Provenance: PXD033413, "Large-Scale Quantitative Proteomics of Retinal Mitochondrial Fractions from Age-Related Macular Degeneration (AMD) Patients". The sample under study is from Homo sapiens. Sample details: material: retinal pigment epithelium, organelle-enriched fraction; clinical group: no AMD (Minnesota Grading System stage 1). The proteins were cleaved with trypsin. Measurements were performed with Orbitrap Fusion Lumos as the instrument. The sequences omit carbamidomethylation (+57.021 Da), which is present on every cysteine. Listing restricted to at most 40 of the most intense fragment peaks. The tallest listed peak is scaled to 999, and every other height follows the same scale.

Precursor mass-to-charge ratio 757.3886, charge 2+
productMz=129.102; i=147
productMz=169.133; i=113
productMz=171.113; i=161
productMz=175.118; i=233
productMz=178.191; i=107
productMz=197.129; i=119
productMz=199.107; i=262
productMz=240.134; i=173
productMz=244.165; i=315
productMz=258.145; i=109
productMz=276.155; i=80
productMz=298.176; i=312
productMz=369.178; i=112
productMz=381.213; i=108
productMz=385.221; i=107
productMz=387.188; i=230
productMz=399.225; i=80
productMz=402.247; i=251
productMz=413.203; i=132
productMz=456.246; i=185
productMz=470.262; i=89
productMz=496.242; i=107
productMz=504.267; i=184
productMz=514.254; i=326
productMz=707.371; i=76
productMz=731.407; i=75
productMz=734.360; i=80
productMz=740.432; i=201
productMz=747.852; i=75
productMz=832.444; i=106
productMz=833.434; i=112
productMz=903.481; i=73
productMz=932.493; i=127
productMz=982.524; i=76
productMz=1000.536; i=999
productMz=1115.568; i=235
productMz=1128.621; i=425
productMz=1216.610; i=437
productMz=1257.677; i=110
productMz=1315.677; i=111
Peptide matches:
* TPVTDPATGAVK(succ)EK [0.90]
Elemental formula: C65H108N16O25
Precursor mass error: -3.0 ppm
Intensity explained: 62%
Bond coverage: 9 of 13
Order not shown by the fragments: T1-P2, G9-V11, E13-K14
Fragment assignments: y2 = 276.155 | y3 = 504.267 | y6 = 731.407 | y7 = 832.444 | y8 = 903.481 | y9 = 1000.536 | y10 = 1115.568 | y11 = 1216.610 | y12 = 1315.677 | b2 = 199.107 | b3 = 298.176 | b4 = 399.225 | b5 = 514.254 | y1-H2O = 129.102 | y2-H2O = 258.145 | y9-H2O = 982.524 | b4-H2O = 381.213 | b5-H2O = 496.242 | a2 = 171.113 | internal PV-CO = 169.133 | internal PV = 197.129 | internal PVTD = 413.203 | internal GAVK(succ) = 456.246